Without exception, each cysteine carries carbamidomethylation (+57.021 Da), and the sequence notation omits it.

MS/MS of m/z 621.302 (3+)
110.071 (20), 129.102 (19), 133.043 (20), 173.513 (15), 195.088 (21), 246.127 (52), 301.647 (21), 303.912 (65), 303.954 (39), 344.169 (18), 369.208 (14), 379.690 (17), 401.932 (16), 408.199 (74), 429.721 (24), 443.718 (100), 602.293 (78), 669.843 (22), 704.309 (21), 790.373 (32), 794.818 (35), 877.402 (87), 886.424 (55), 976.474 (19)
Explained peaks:
m/z 443.718: b10^2
m/z 877.402: y8
m/z 602.293: y5
m/z 408.199: b9^2
m/z 886.424: b10
m/z 790.373: y7
m/z 301.647: y5^2
m/z 195.088: b2
m/z 110.071: imm H
m/z 976.474: y9
m/z 344.169: b7^2
m/z 379.690: b8^2
Ranked matches: {"GHQGHVAAGAVSSTPSNER": 0.90}
PTMs: none
Calculated mass: 1860.8827 Da
Backbone bonds with an ion: 8 of 18
Protein match: Synemin (Synm, Q70IV5)
Observed mass: 1860.884 Da
Order not fixed by the main ion series: G1-H2, Q3-A7, S13-T14, P15-R19

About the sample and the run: The sample originates from Mus musculus. enzyme=trypsin. The mass spectrometer used was Q Exactive HF-X, with HCD as the fragmentation method.